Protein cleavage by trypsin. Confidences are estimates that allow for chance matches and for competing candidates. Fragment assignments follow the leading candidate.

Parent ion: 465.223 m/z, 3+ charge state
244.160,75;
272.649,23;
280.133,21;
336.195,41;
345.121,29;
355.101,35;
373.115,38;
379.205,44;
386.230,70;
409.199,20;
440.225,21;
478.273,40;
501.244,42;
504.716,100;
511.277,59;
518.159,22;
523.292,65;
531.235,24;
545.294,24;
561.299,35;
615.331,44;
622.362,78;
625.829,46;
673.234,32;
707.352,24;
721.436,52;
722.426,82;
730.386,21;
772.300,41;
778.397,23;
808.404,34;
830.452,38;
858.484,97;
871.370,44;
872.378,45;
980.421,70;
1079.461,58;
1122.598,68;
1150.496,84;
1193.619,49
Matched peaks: [(244.16, "y2"), (523.29, "y5"), (622.36, "y6"), (721.44, "y7"), (858.48, "y8"), (511.28, "y9++"), (1122.60, "y10"), (1193.62, "y11"), (625.83, "y12++"), (373.12, "b4"), (673.23, "b6"), (772.30, "b7"), (871.37, "b8"), (504.72, "b9++"), (1079.46, "b10"), (1150.50, "b11"), (355.10, "b4-H2O"), (518.16, "b5-H2O"), (531.24, "b10-H2O++"), (345.12, "a4"), (379.21, "int(VHAA)"), (501.24, "int(TYHV)"), (872.38, "b8 iso1")]
Rank 1: C[Pyro-carbamidomethyl]GATYHVVHAAPK (prob. 90%)
Bonds covered: 11 of 12
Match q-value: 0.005
Neutral mass: 1392.647 Da
Order not fixed by the main ion series: P12-K13